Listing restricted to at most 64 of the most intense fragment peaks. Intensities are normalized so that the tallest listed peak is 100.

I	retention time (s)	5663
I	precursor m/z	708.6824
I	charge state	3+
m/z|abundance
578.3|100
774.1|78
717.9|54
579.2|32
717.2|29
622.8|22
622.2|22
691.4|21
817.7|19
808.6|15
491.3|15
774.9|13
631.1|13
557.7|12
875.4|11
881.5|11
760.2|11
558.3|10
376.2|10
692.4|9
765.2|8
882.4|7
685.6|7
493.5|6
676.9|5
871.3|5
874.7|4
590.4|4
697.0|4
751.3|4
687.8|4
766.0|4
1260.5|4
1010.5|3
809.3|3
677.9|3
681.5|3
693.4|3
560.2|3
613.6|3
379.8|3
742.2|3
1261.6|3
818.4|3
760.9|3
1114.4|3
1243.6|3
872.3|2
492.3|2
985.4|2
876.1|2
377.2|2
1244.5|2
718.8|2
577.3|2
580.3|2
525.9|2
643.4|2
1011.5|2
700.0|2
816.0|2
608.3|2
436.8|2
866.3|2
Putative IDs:
1) (tmt)-M(ox)HEDINEEW(kyn)ISDK(tmt): 0.80
2) (tmt)-MH(ox)EDINEEW(kyn)ISDK(tmt): 0.10
Localization is not certain.
Protein: NADH-ubiquinone oxidoreductase 75 kDa subunit, mitochondrial (Ndufs1, Q91VD9) | Position in protein: 277-289 | Organism: Mus musculus
Interpreted peaks (first sequence): y1 +K(tmt) at 376.2 | y2 +D at 491.3 | y3 +S at 578.3 | y4 +I at 691.4 | y5 +W(kyn) at 881.5 | y6 +E at 1010.5 | b3 +(tmt)-M(ox)HE at 643.4 | b5 +DI at 871.3 | b6 +N at 985.4 | b7 +E at 1114.4 | b7++ at 557.7 | b8 +E at 1243.6 | b8++ at 622.2 | b9++ +W(kyn) at 717.2 | b10++ +I at 774.1 | b11++ +S at 817.7 | b12++ +D at 875.4 | b11-H2O++ at 808.6 | b10-H2O++ or b10-NH3++ at 765.2 | y2 M+1 at 492.3 | y3 M+1 at 579.2 | y4 M+1 at 692.4 | b5 M+1 at 872.3 | y5 M+1 at 882.4 | y6 M+1 at 1011.5 | b8 M+1 at 1244.5

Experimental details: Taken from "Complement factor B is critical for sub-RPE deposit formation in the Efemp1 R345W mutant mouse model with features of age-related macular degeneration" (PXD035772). The biological source of the sample is Mus musculus. Peptides were generated by digestion with trypsin. Mass spectrometer: Orbitrap Fusion Lumos. Fragmentation method: CID. MS2 resolution: low (0.5 m/z tolerance).